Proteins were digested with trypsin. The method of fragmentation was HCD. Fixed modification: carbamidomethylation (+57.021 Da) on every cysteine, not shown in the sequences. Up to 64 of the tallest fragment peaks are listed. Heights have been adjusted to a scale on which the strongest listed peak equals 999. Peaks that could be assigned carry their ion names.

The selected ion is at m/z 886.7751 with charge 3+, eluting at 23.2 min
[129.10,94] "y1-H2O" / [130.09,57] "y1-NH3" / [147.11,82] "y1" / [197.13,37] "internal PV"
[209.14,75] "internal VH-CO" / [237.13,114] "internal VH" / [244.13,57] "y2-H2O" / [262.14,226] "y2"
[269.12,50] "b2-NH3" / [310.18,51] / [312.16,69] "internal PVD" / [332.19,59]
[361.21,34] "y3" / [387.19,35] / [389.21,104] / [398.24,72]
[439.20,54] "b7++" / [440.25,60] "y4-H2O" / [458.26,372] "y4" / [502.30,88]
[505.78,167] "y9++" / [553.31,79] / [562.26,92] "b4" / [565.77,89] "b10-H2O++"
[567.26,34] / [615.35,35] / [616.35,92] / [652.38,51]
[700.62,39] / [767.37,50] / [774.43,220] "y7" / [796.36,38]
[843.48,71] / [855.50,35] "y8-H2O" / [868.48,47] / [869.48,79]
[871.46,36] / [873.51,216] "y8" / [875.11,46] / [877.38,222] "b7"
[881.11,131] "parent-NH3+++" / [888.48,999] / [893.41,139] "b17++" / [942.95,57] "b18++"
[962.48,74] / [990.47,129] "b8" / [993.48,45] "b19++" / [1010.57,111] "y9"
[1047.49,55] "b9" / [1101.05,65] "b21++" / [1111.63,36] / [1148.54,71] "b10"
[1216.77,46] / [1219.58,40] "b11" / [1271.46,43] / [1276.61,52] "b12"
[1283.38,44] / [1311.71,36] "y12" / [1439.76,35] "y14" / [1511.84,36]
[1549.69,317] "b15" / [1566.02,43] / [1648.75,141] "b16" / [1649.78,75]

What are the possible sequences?
ERFENSNIGTAGASDVHVTSKPVDK
Match probability: 99%